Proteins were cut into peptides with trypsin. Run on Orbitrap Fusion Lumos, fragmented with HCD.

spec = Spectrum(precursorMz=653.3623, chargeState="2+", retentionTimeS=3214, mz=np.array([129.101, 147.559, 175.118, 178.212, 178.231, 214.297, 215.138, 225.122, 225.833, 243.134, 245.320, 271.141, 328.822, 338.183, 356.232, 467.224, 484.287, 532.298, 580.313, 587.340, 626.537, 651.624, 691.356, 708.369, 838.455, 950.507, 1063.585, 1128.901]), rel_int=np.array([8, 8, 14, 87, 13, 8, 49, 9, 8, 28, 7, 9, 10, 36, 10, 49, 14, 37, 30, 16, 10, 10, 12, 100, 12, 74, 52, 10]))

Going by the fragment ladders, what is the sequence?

The neutral mass is 1304.710 Da for the 2+ precursor at m/z 653.3623.

y series (read from the C-terminus; start 19.018, water plus a proton):
y1 175.118: +156.100 = R
y2 338.183: +163.065 = Y
y3 467.224: +129.041 = E
y4 580.313: +113.089 = L/I
y5 708.369: +128.056 = Q
y 950.507: +242.138 = a gap that may be E + L/I, or K + N (this step gives no order)
y 1063.585: +113.078 = L/I
What is left from the last y ion to MH+: 242.13 = a gap that may be E + L/I, or K + N (this step gives no order)

Partial sequence: {242.13}L{242.138}QLEYR. L stands for leucine or isoleucine, which have the same mass.

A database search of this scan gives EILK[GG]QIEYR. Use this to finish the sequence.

EI weighs 242.127, for the gap of 242.13.
K[GG] weighs 242.138, for the gap of 242.138.
Whole peptide: calculated 1304.709 Da, measured 1304.710.

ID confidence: 0.99
Fragment ions:
175.12  y1
215.14  a2
225.12  b2-H2O
243.13  b2
338.18  y2
356.23  LK[GG] internal
467.22  y3
484.29  LK[GG]Q internal
532.30  y7++
580.31  y4
708.37  y5
950.51  y6
1063.59  y7